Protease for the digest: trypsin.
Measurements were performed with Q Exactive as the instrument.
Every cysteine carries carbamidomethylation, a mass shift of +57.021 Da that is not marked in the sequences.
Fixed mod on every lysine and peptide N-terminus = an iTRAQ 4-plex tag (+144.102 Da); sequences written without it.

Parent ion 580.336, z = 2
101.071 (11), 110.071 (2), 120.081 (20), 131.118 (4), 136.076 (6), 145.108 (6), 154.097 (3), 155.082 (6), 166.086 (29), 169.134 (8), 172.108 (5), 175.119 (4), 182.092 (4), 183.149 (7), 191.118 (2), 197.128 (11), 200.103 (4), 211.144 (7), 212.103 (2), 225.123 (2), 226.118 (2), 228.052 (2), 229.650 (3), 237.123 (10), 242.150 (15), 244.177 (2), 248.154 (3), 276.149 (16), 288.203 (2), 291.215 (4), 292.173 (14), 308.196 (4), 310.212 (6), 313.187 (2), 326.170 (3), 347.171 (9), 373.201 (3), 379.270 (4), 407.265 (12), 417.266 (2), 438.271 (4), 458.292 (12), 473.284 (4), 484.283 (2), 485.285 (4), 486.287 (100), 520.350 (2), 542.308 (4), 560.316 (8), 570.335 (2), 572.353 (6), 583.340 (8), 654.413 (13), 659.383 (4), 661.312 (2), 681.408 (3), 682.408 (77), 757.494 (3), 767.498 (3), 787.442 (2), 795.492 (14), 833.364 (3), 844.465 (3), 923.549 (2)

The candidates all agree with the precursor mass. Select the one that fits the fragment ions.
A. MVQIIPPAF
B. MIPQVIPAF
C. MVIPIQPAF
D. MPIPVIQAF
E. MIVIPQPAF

Candidate D. Matches among the b and y ions: 4 for A, 5 for B, 4 for C, 9 for D and 4 for E.

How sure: 99%
Annotated peaks: {"y1": 166.086, "y2": 237.123, "b1": 276.149, "b2": 373.201, "b3": 486.287, "b4": 583.340, "b5": 682.408, "b6": 795.492, "b7": 923.549, "y3-H2O": 347.171, "a1": 248.154, "a3": 458.292, "a5": 654.413, "a6": 767.498, "PV-CO internal": 169.134, "QA-CO internal": 172.108, "PI-CO internal": 183.149, "PV internal": 197.128, "QA internal": 200.103, "PI internal": 211.144, "IQ internal": 242.150, "PIP internal": 308.196, "IPV internal": 310.212, "IQA internal": 313.187, "PIPV internal": 407.265, "PVIQ internal": 438.271, "PIPVI internal": 520.350, "immonium Q": 101.071, "immonium F": 120.081, "whole tag": 145.108}